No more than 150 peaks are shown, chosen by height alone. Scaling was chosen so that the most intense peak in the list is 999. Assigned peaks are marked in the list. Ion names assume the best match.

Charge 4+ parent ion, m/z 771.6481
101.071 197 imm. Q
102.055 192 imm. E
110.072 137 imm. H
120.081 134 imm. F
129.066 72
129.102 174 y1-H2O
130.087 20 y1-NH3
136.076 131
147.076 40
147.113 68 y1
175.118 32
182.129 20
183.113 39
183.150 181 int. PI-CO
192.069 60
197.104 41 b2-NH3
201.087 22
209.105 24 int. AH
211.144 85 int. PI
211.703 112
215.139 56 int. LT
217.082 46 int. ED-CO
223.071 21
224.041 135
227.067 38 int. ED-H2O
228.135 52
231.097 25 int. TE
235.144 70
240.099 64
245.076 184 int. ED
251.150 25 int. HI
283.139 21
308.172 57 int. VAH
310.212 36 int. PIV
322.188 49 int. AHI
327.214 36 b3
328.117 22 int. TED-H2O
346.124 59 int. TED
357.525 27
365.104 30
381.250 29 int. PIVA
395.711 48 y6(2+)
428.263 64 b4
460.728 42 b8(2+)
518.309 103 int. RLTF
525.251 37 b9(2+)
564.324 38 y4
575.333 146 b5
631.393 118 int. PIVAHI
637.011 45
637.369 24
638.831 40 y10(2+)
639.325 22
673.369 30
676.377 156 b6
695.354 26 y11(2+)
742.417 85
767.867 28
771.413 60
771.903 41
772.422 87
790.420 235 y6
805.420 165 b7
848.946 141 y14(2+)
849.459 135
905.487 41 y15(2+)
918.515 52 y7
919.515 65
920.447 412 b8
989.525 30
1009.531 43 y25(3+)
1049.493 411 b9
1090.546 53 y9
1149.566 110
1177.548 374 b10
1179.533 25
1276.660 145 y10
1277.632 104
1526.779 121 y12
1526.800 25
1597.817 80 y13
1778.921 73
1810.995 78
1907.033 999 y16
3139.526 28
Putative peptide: GRLTFTEDEQPIVAHIWGDKPENFRK
Confidence: very strong, 99%
Lower-ranked matches: -
Formula: C139H211N39O41; Backbone bonds with an ion: 20 of 25; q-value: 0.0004; Observed mass: 3082.563 Da; Residues the ladder does not order: R2-L3, G18-D19, P21-E22, N23-R25

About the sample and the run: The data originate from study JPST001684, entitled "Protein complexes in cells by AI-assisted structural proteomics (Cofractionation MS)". The sample under study is from Bacillus subtilis subsp. subtilis str. 168. The sample: strain: 168. The proteins had been digested by trypsin. Instrument for these spectra: Q Exactive.